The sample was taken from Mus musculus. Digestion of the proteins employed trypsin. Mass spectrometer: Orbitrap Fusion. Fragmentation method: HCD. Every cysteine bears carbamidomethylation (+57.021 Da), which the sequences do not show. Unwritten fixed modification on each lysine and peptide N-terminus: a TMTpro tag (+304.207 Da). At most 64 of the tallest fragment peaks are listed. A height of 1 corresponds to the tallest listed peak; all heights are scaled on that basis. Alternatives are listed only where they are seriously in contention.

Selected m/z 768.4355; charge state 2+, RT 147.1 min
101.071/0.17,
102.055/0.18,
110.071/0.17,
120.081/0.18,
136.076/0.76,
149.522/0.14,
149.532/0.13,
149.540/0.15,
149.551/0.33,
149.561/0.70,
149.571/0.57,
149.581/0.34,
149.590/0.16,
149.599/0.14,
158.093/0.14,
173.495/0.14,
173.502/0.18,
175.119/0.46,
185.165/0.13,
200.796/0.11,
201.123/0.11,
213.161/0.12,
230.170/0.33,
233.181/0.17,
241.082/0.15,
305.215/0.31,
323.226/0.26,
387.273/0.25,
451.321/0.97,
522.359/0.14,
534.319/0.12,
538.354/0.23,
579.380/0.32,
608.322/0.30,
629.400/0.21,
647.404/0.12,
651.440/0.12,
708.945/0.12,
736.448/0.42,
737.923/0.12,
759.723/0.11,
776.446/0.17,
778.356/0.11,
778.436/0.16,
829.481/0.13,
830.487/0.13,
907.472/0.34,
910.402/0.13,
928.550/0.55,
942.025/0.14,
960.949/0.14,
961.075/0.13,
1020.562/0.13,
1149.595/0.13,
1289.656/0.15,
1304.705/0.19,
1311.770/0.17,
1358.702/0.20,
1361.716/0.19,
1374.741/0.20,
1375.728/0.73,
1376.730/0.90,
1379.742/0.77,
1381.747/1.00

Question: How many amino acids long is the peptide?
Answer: Number of residues: 11.

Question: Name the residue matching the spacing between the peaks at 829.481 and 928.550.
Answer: Here the gap is 99.069, a match for valine (V) with its residue mass of 99.068.

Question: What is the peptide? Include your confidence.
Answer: STDVAELEVLR (very strong, 99%)

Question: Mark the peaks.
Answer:
102.06 E immonium
158.09 y1-NH3
175.12 y1
305.22 tag ion
387.27 y3
608.32 b3
629.40 y5
778.44 b5
829.48 y7
830.49 y7 13C
907.47 b6
928.55 y8
1020.56 b7
1149.60 b8

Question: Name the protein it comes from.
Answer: Protein timeless homolog (Timeless, Q9R1X4), residues 247 to 257.

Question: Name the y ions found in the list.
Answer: y1, y3, y5, y7 and y8.

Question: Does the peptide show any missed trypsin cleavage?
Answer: The peptide contains none.